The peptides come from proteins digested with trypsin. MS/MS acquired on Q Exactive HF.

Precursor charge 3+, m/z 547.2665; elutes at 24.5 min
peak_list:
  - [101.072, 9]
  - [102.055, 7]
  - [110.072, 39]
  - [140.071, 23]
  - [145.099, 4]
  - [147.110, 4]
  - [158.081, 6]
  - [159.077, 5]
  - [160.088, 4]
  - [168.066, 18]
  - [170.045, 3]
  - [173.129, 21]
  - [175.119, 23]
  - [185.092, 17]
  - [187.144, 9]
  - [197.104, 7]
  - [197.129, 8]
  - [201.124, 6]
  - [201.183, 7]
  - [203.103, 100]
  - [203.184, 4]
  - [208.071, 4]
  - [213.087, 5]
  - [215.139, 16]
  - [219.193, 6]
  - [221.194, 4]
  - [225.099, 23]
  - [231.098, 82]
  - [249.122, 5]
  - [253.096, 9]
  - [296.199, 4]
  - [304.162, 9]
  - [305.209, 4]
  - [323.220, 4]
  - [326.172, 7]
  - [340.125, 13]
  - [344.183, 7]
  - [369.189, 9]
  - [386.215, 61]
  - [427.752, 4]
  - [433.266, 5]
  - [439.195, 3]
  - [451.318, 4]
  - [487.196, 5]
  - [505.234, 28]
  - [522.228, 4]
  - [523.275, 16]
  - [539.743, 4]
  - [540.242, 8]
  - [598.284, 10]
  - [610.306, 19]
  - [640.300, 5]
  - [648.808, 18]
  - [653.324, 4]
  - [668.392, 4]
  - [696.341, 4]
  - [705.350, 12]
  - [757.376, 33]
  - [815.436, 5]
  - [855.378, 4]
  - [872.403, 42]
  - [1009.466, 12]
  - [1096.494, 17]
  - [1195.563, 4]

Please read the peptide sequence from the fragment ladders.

Precursor m/z 547.2665 at 3+ works out to 1638.778 Da neutral mass.

y series, read from the C-terminus, beginning at water plus a proton (19.018):
y1 175.119: +156.101 = R
y3 386.215: +211.096 = maybe N + P; order not shown
y4 523.275: +137.060 = H
y5 610.306: +87.031 = S
y6 757.376: +147.070 = F
y7 872.403: +115.027 = D
y8 1009.466: +137.063 = H
y9 1096.494: +87.028 = S
y10 1195.563: +99.069 = V
The gap from the last y ion to the whole peptide (MH+) is 444.22, which corresponds to an open gap

Starting from a proton (1.007), the b series reads from the N-terminus:
b2 231.098: +230.091 = maybe E + T, or M + V; order not shown
b3 344.183: +113.085 = L/I

Between the cleavages of b 344.183 and y 1195.563, by the precursor mass: 101.05 = T

Combined: (230.091 Da)LTVSHDFSH(211.096 Da)R. These steps give only the mass of each gap. Leu and Ile weigh the same, so both are written L.

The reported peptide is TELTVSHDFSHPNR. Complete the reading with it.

TE accounts for the 230.091 gap (calc. 230.090).
PN accounts for the 211.096 gap (calc. 211.096).
The peptide's calculated mass is 1638.775 Da.

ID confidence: high
Ion assignments:
102.06 → immonium E
110.07 → immonium H
173.13 → int(TV-CO)
175.12 → y1
187.14 → int(LT-CO)
197.10 → int(SH-CO)
197.13 → int(LT-H2O)
201.12 → int(TV)
203.10 → a2
213.09 → b2-H2O
215.14 → int(LT)
225.10 → int(SH)
231.10 → b2
253.10 → int(HD)
326.17 → b3-H2O
340.13 → int(SHD)
344.18 → b3
369.19 → y3-NH3
386.22 → y3
439.20 → int(VSHD)
487.20 → int(SHDF)
505.23 → y8++
523.28 → y4
539.74 → y9-H2O++
540.24 → y9-NH3++
598.28 → y10++
610.31 → y5
640.30 → y11-NH3++
648.81 → y11++
696.34 → y12-H2O++
705.35 → y12++
757.38 → y6
855.38 → y7-NH3
872.40 → y7
1009.47 → y8
1096.49 → y9
1195.56 → y10